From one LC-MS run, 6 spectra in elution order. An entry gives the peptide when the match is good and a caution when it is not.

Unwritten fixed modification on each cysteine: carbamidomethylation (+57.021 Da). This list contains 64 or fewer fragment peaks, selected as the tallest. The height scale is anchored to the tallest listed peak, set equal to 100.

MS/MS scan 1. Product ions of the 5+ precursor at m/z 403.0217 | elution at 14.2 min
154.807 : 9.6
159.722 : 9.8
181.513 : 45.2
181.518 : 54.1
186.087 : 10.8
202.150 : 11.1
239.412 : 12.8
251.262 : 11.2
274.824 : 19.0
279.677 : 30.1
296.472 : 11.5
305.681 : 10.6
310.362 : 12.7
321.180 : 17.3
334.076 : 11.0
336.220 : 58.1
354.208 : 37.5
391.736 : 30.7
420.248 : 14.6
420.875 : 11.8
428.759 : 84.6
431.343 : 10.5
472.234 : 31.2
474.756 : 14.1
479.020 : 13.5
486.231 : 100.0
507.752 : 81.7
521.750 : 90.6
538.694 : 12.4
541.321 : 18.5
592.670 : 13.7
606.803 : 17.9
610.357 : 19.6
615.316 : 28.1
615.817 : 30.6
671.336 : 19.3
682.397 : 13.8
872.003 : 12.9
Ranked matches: no confident match
Observed mass: 2010.072 Da

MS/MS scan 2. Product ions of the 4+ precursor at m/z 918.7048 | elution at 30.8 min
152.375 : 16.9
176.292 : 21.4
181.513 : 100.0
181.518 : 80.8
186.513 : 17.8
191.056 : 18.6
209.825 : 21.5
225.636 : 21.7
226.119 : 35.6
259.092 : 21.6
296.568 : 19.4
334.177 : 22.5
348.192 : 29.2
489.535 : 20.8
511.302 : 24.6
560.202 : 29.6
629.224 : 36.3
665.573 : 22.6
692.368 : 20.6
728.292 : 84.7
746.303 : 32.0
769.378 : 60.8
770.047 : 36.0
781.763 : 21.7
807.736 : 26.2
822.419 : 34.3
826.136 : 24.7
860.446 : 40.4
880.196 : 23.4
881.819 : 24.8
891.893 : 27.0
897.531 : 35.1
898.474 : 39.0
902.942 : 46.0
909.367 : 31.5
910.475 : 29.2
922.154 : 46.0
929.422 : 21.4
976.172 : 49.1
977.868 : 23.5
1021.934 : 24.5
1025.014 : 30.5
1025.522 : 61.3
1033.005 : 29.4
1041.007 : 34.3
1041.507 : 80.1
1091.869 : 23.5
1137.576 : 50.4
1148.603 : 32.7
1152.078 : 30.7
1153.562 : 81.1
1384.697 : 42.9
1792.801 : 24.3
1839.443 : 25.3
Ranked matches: no reliable match
Observed mass: 3670.790 Da

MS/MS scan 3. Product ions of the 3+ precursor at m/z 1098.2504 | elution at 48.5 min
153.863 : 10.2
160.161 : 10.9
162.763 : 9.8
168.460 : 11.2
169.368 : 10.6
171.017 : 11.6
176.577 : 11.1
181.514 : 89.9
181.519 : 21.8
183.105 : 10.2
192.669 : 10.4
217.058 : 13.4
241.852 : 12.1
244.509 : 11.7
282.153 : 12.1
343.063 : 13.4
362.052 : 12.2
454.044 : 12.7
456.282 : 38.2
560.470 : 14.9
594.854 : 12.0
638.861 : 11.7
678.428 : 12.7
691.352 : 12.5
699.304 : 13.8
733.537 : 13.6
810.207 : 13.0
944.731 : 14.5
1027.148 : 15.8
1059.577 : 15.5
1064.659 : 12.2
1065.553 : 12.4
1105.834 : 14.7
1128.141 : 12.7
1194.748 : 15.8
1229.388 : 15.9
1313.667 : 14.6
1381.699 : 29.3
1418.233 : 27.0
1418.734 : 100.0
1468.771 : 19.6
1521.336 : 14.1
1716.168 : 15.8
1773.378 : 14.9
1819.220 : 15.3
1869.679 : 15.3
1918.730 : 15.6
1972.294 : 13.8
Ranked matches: unassigned
Observed mass: 3291.729 Da

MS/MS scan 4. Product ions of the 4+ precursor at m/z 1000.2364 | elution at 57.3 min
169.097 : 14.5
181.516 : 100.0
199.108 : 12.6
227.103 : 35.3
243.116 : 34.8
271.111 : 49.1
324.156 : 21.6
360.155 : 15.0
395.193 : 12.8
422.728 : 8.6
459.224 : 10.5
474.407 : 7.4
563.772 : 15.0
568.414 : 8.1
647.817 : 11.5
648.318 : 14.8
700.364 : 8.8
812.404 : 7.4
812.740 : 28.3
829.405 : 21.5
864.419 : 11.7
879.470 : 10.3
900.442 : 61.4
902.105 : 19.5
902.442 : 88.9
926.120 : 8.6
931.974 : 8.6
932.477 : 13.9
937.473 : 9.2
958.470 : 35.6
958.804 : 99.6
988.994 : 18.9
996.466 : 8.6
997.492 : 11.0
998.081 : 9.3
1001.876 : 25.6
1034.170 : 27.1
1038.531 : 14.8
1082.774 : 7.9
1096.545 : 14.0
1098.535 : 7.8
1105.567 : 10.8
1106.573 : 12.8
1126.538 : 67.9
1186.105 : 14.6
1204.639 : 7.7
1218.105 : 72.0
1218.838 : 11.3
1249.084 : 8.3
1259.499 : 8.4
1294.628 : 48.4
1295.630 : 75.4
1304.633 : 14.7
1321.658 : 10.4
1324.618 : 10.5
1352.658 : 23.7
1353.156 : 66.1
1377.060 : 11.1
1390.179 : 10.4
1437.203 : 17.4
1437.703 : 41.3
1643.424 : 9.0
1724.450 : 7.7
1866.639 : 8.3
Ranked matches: none found
Observed mass: 3996.916 Da

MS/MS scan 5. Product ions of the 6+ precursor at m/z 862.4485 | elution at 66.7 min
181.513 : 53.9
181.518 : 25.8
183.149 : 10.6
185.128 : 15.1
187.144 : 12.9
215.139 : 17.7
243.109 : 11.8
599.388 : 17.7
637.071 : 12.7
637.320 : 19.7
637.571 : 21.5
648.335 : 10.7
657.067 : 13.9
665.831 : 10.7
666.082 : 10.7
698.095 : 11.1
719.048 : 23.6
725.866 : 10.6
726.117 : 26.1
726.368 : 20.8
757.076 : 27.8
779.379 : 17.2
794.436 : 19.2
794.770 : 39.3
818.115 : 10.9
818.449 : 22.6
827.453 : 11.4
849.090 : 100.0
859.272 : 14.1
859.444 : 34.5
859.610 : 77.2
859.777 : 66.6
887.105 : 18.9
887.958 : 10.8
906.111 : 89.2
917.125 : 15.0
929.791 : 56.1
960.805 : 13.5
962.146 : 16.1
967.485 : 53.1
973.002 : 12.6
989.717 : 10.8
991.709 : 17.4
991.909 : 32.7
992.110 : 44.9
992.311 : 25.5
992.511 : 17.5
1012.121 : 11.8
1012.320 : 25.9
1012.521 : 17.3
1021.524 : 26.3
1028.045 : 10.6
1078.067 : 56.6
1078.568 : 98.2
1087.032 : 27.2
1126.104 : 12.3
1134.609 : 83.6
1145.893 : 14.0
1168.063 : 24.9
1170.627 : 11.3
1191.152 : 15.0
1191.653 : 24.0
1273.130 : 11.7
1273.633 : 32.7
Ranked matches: no reliable match
Observed mass: 5168.647 Da

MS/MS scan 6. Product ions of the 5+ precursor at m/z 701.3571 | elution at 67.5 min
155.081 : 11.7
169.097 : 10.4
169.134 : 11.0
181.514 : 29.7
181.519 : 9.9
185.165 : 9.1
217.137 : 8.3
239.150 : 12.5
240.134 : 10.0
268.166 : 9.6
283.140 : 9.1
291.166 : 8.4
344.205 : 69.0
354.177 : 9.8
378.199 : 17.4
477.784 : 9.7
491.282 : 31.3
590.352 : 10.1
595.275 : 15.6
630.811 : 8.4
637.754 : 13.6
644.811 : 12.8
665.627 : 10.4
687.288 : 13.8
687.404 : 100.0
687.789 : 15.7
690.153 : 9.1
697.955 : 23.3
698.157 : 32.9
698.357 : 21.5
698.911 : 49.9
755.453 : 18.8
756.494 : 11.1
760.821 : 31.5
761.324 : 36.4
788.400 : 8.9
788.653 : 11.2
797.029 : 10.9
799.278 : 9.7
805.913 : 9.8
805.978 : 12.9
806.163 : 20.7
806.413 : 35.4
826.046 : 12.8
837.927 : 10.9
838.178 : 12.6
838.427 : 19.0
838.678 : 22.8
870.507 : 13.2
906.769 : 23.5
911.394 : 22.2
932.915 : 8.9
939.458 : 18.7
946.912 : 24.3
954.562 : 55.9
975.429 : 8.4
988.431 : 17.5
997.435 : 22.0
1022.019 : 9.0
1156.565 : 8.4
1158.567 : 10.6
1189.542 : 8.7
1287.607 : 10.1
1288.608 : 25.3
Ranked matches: no reliable match
Observed mass: 3501.749 Da

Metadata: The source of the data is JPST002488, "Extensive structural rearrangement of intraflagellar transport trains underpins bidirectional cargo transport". The specimen is from Chlamydomonas reinhardtii. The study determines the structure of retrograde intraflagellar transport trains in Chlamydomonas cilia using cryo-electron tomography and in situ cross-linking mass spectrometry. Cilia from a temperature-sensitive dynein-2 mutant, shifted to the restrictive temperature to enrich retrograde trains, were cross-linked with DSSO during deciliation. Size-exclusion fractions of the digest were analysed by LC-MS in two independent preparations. Sample conditions: strain: CC-4422 (dhc1b-3, mt+); genotype: dhc1b-3 temperature-sensitive dynein-2 heavy chain mutant; material: cilia; treatment: 34 °C for 10 hours, in situ DSSO cross-linking; medium: Tris-acetate-phosphate (TAP); extract: DSSO cross-linked peptides, size exclusion chromatography fraction; fraction: SEC B2. The protease used was trypsin. The mass spectrometer was Orbitrap Eclipse.